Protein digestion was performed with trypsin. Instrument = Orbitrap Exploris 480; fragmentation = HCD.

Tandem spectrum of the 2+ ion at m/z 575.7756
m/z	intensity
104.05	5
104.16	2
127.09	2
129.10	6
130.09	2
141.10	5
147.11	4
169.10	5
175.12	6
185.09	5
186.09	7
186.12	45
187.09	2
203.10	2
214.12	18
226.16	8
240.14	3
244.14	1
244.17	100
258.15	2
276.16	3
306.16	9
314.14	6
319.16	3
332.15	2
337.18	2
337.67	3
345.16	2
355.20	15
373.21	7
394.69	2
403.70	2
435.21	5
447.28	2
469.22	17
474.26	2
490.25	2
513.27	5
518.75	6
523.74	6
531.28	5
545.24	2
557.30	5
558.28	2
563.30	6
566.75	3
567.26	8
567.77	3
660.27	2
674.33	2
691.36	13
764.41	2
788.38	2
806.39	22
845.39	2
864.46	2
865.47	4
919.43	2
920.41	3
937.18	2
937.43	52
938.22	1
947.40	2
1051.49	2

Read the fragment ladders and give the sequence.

Precursor m/z 575.7756 at 2+ works out to 1149.537 Da neutral mass.

The y ladder begins at 19.018 (water plus a proton) and is read from the C-terminus:
y1 175.12: +156.10 = R
y2 306.16: +131.04 = M
y3 435.21: +129.05 = E
y4 563.30: +128.09 = K
y5 691.36: +128.06 = Q
y6 806.39: +115.03 = D
y7 937.43: +131.04 = M
From the final y ion to the full peptide (MH+): 213.11 = perhaps G + R, or N + V (order unknown)

Starting from a proton (1.007), the b series reads from the N-terminus:
b2 214.12: +213.11 = perhaps G + R, or N + V (order unknown)
b3 345.16: +131.04 = M
b ion 845.39: +500.23 = residues not identified by this step
What remains between the final b ion and the whole peptide (MH+, less water)? 287.14 = perhaps M + R, or T + W (order unknown)

What the steps support is <gap 213.11>MDQKEMR; they leave the rest open.

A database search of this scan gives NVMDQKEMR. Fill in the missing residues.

Gap 213.11 -> NV (213.111)
Peptide mass: 1149.527 Da (calculated).

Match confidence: 99%
Marked peaks: 104.05 = imm(M); 175.12 = y1; 186.12 = a2; 214.12 = b2; 240.14 = int. KE-H2O; 258.15 = int. KE; 306.16 = y2; 337.18 = y5-H2O 2+; 337.67 = y5-NH3 2+; 345.16 = b3; 394.69 = y6-H2O 2+; 403.70 = y6 2+; 435.21 = y3; 469.22 = y7 2+; 518.75 = y8 2+; 563.30 = y4; 567.26 = p-NH3 2+; 674.33 = y5-NH3; 691.36 = y5; 788.38 = y6-H2O; 806.39 = y6; 845.39 = b7; 919.43 = y7-H2O; 920.41 = y7-NH3; 937.43 = y7